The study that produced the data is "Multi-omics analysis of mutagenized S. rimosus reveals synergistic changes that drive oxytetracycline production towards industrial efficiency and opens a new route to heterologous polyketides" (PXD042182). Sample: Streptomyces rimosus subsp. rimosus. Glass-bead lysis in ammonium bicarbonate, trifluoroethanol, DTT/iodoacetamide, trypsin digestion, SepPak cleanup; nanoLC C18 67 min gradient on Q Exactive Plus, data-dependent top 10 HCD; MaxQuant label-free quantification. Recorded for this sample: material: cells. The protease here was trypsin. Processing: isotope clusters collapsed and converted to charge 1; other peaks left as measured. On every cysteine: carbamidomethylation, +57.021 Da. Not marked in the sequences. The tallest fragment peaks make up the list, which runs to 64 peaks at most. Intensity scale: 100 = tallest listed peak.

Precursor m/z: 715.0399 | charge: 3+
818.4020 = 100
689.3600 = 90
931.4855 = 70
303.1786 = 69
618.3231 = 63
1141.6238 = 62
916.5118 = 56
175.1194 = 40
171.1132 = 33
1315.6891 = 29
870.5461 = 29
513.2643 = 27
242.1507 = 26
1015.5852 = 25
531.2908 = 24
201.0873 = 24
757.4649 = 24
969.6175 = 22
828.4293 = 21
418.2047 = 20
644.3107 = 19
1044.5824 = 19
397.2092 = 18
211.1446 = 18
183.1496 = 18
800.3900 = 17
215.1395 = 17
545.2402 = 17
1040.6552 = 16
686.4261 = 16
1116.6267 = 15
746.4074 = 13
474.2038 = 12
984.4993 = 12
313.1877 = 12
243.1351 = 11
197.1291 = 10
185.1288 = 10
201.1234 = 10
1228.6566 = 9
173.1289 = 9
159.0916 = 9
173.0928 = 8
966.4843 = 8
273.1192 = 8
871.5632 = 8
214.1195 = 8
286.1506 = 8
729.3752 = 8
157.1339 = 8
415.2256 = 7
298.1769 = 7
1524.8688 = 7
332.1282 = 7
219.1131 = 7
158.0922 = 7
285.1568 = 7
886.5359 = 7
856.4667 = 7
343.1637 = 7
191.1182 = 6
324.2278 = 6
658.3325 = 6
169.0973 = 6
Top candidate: AVAAAEMAISSPLLEASIDGAR (prob. 99%)
Modified residues: none; Elemental formula: C91H155N25O32S; Monoisotopic mass: 2142.0991 Da; Intensity explained: 69%; Bonds covered: 16 of 21; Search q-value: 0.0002; Species: Streptomyces rimosus; Order not fixed by the main ion series: A1-V2, A5-E6, A8-I9, P12-L13, G20-A21
Matched peaks: 157.1339 (internal AI-CO); 158.0922 (y1-NH3); 171.1132 (b2); 173.0928 (internal AE-CO); 173.1289 (internal IS-CO); 175.1194 (y1); 183.1496 (internal PL-CO); 185.1288 (internal AI); 201.0873 (internal AE); 201.1234 (internal IS); 211.1446 (internal PL); 214.1195 (internal AAA); 215.1395 (internal LE-CO); 242.1507 (b3); 243.1351 (internal LE); 286.1506 (y3-NH3); 298.1769 (internal SPL); 303.1786 (y3); 313.1877 (b4); 324.2278 (internal PLL); 332.1282 (internal AEM); 343.1637 (internal AAAE); 418.2047 (y4); 513.2643 (b6); 531.2908 (y5); 618.3231 (y6); 644.3107 (b7); 689.3600 (y7); 800.3900 (y8-H2O); 818.4020 (y8); 828.4293 (b9); 931.4855 (y9); 1141.6238 (y11); 1228.6566 (y12); 1315.6891 (y13)